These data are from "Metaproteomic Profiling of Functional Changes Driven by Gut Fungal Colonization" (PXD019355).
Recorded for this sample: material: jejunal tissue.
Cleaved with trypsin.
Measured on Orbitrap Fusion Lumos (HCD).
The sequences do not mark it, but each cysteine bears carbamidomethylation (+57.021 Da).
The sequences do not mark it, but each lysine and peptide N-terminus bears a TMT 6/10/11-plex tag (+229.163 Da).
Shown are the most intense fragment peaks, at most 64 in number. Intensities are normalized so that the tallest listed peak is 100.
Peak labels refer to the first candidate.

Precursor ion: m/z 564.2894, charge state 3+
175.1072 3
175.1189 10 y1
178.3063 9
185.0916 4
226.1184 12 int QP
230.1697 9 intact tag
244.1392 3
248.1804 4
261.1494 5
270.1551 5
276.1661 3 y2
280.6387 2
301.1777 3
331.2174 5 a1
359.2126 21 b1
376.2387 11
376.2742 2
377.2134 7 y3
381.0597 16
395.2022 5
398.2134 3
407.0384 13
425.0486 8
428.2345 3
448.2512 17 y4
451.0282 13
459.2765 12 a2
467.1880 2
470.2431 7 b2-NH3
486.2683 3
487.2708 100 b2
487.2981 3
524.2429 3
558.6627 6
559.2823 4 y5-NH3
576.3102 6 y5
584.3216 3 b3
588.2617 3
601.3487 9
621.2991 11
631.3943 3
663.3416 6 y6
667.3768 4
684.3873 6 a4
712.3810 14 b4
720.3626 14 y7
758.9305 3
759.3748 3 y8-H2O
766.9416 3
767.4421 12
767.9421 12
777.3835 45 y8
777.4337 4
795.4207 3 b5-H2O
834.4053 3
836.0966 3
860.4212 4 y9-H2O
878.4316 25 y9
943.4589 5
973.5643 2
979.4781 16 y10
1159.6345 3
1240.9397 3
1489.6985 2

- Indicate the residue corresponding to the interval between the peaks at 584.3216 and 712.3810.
  The gap amounts to 128.0594; the matching residue is glutamine (Q) at residue mass 128.0586.

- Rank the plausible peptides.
  EQPQTTGGSQATTR, very strong

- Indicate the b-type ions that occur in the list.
  b1, b2, b3 and b4.

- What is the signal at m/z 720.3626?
  m/z 720.3626 is y7: the last 7 residues (GSQATTR), charge 1+.

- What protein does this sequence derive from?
  Ladinin-1 (Lad1, P57016), residues 304 to 317.